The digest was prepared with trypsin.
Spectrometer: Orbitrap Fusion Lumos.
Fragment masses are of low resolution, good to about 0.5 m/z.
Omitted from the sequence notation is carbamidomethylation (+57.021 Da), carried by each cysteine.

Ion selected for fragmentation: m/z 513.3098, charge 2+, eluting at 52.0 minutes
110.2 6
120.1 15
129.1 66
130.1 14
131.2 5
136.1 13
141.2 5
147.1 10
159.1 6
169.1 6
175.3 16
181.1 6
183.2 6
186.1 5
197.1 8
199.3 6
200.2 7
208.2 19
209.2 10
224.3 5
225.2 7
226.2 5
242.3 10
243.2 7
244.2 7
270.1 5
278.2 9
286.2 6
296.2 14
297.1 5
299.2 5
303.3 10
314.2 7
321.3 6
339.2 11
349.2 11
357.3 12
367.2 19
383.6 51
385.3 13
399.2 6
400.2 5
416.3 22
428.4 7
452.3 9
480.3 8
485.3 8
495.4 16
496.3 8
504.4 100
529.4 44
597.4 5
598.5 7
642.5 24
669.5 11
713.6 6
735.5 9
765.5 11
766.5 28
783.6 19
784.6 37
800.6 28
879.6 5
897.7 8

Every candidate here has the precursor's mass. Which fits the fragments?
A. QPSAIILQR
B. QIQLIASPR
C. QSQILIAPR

A, sequence QPSAIILQR. Totals of matched b and y ions: 11 for A, 4 for B and 2 for C.

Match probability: 0.99
Peak assignments: {"175.3": "y1", "208.2": "b2-18", "226.2": "b2", "286.2": "y2-17", "296.2": "b3-17", "303.3": "y2", "357.3": "y6^2+", "367.2": "b4-17", "399.2": "y3-17", "416.3": "y3", "480.3": "b5-17", "504.4": "precursor-18^2+", "529.4": "y4", "642.5": "y5", "713.6": "y6", "800.6": "y7", "879.6": "y8-18", "897.7": "y8"}